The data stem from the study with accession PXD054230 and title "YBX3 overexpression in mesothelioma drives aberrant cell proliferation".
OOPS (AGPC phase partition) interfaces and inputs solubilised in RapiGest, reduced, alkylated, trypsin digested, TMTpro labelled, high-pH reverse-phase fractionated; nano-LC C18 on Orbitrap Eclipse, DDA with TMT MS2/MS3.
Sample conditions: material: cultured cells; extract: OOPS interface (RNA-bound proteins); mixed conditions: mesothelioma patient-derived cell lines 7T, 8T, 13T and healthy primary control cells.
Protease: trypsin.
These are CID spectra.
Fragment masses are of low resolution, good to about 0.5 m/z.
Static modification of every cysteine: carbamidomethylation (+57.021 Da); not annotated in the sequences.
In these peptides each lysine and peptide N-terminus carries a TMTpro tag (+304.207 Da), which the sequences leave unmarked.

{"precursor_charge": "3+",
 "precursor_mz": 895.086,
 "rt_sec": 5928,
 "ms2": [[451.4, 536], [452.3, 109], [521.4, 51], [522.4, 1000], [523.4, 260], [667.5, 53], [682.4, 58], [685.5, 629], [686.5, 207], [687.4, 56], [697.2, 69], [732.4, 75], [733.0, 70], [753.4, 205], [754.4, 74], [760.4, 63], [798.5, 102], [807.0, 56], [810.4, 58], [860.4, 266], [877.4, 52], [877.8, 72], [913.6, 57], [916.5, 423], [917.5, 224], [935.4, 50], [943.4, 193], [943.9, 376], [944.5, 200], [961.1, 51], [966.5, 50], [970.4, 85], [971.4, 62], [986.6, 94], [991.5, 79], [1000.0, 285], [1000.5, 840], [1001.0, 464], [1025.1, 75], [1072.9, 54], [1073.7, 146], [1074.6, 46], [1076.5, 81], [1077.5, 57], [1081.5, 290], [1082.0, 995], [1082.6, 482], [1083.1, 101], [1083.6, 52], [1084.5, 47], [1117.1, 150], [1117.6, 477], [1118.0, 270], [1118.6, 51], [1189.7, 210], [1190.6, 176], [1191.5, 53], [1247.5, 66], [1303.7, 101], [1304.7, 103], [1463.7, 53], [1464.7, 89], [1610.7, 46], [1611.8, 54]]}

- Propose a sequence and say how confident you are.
  DDFAYCLNCFCDLYAK, 0.99

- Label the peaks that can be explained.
  451.4 [y1], 452.3 [y1 isotope], 522.4 [y2], 523.4 [y2 isotope], 667.5 [y3-H2O], 682.4 [b3], 685.5 [y3], 686.5 [y3 isotope], 732.4 [b9²⁺], 753.4 [b4], 754.4 [b4 isotope], 798.5 [y4], 913.6 [y5], 916.5 [b5], 917.5 [b5 isotope], 943.4 [b12²⁺], 1000.0 [b13²⁺], 1001.0 [y13²⁺], 1073.7 [y6], 1074.6 [y6 isotope], 1076.5 [b6], 1077.5 [b6 isotope], 1081.5 [b14²⁺], 1117.1 [b15²⁺], 1189.7 [b7], 1190.6 [b7 isotope], 1303.7 [b8], 1304.7 [b8 isotope], 1463.7 [b9], 1610.7 [b10], 1611.8 [b10 isotope]